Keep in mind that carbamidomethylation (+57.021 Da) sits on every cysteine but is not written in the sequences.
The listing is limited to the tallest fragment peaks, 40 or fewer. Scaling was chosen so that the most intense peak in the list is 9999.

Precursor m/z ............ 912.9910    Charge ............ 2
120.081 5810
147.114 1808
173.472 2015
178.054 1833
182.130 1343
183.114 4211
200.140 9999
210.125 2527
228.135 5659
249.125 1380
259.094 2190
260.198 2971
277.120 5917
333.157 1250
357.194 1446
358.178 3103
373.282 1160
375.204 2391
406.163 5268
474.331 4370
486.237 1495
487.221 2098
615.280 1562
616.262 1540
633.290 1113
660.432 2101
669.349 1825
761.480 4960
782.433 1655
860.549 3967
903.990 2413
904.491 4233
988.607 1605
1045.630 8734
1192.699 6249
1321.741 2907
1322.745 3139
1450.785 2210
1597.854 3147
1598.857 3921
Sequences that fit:
- QVFEEFGQVTSVTIIK - 0.99
Modified residues: none
Formula: C84H133N19O26
Explained intensity: 90%
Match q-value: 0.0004
Protein: RNA binding protein (rdb1, Q1PYP7)
Residues: 19-34
Species: Kuenenia stuttgartiensis
Observed mass: 1823.967 Da
Assignments: 147.114 y1 +K | 260.198 y2 +I | 373.282 y3 +I | 474.331 y4 +T | 660.432 y6 +SV | 761.480 y7 +T | 860.549 y8 +V | 988.607 y9 +Q | 1045.630 y10 +G | 1192.699 y11 +F | 1321.741 y12 +E | 1450.785 y13 +E | 1597.854 y14 +F | 228.135 b2 +QV | 375.204 b3 +F | 633.290 b5 +EE | 210.125 b2-18 | 357.194 b3-18 | 358.178 b3-17 | 486.237 b4-18 | 487.221 b4-17 | 615.280 b5-18 | 616.262 b5-17 | 200.140 a2 | 903.990 parent-18^2 | 249.125 int. FE-28 | 259.094 int. EE | 277.120 int. FE | 333.157 int. FGQ | 406.163 int. FEE | 120.081 imm F | 904.491 parent-18^2+i | 1322.745 y12+i | 1598.857 y14+i

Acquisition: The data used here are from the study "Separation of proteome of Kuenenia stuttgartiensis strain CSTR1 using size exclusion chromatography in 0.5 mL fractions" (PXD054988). The sample material stems from Candidatus Kuenenia stuttgartensis. Sample details: run type: fraction series; strain: CSTR1; material: cell extract; extract: size exclusion fraction F4 (0.5 mL); fraction: F4. Digest: trypsin. Spectra were acquired by HCD fragmentation; the instrument was Orbitrap Fusion.